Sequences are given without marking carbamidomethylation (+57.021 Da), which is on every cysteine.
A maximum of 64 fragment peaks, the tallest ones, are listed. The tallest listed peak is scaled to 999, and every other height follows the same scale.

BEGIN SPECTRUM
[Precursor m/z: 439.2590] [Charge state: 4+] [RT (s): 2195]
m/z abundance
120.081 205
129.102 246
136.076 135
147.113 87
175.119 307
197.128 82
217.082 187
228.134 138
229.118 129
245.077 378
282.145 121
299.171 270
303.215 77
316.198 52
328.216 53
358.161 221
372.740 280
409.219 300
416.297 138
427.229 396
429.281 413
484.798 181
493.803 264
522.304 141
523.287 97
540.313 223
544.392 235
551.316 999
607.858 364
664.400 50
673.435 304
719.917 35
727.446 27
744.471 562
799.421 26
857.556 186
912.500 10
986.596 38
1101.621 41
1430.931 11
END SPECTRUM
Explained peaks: 175.119 is y1 +R, 303.215 is y2 +K, 416.297 is y3 +L, 544.392 is y4 +K, 673.435 is y5 +E, 744.471 is y6 +A, 372.740 is y6^2, 857.556 is y7 +L, 429.281 is y7^2, 986.596 is y8 +E, 493.803 is y8^2, 1101.621 is y9 +D, 551.316 is y9^2, 607.858 is y10^2 +L, 664.400 is y11^2 +I, 299.171 is b3 +QAV, 427.229 is b4 +Q, 540.313 is b5 +I, 328.216 is y5-H2O^2, 727.446 is y6-NH3, 484.798 is y8-H2O^2, 719.917 is y12-NH3^2, 282.145 is b3-NH3, 409.219 is b4-H2O, 522.304 is b5-H2O, 523.287 is b5-NH3, 217.082 is internal DE-CO, 228.134 is internal VQ, 229.118 is internal LD, 245.077 is internal DE, 358.161 is internal LDE
Potential peptides:
* QAVQILDELAEKLKR (confident, 99%)
Formula: C77H136N22O24; Mass error: -1.6 ppm; Backbone bonds with an ion: 12 of 14; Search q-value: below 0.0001; From protein: Endophilin-A2 (SH3GL1, Q99961); Residues: 228-242; Order not fixed by the main ion series: Q1-V3

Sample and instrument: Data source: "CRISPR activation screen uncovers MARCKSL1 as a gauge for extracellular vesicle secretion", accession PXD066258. Sample origin: Homo sapiens. Proteins were cut into peptides with trypsin. MS/MS fragmentation: HCD.